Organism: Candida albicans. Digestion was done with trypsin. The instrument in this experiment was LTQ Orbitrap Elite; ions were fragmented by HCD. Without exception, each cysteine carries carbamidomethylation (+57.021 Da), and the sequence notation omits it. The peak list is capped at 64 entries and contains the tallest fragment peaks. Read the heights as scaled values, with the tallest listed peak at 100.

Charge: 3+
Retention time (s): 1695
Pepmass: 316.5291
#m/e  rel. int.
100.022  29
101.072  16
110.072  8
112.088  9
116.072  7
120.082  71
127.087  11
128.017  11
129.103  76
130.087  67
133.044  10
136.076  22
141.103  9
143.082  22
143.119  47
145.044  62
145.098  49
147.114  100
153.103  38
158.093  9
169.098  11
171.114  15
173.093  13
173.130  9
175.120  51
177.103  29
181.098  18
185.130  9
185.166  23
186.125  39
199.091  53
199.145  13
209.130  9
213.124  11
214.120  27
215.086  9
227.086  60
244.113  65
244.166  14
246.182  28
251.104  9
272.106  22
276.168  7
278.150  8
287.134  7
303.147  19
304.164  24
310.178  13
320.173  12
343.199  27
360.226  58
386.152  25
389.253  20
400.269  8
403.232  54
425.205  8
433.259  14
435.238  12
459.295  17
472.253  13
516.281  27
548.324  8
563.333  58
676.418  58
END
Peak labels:
y1	147.114
y2	244.166
y3	400.269
y4	563.333
y5	676.418
b2	173.093
y1-H2O	129.103
y1-NH3	130.087
a2	145.098
internal LYR	433.259
immonium R-NH3	112.088
immonium Y	136.076
Ranked matches: {"TAVLYRPK": "confident"}
Mods: none; Mass error: +5.8 ppm; Matched intensity: 29%; Bonds covered: 6 of 7; Taxon: Candida albicans; Observed mass: 946.565 Da